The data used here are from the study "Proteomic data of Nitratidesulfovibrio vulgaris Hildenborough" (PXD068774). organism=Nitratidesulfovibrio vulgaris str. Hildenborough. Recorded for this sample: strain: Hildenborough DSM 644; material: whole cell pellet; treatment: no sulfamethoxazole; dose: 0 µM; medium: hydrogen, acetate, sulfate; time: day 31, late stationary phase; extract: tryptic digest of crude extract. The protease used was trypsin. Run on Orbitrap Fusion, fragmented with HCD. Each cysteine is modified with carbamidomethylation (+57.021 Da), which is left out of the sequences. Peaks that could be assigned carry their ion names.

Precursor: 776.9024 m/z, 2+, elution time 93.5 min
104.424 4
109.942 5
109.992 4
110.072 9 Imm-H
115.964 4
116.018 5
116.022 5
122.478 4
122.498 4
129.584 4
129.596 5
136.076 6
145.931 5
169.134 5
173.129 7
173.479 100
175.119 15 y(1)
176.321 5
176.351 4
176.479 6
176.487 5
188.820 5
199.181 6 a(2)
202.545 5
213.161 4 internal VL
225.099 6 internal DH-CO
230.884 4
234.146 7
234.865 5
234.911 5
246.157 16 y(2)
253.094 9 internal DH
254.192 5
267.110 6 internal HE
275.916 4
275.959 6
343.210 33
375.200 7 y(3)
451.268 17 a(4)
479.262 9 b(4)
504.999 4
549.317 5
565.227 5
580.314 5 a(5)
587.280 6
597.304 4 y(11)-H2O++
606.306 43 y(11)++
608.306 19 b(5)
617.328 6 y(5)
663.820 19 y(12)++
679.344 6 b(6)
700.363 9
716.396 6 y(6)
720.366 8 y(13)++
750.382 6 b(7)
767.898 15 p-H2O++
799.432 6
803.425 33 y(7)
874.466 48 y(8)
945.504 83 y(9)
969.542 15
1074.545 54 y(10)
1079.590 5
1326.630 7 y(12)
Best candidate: LLDHEAASVLEEAR
Posterior probability: 0.99
Next best: none
Mods: none
Chemical formula: C66H109N19O24
Theoretical neutral mass: 1551.7893 Da
Bonds covered: 12 of 13
Stretches of unproven order: L10-E11
Likely interfering peptide: TDQGYEPLDAPVAGLVLEDPAR, 3+, precursor 776.06. Ions: y(3) = 343.210; b(5) = 565.227; y(5) = 587.280; y(6) = 700.363; y(7) = 799.432; y(9) = 969.542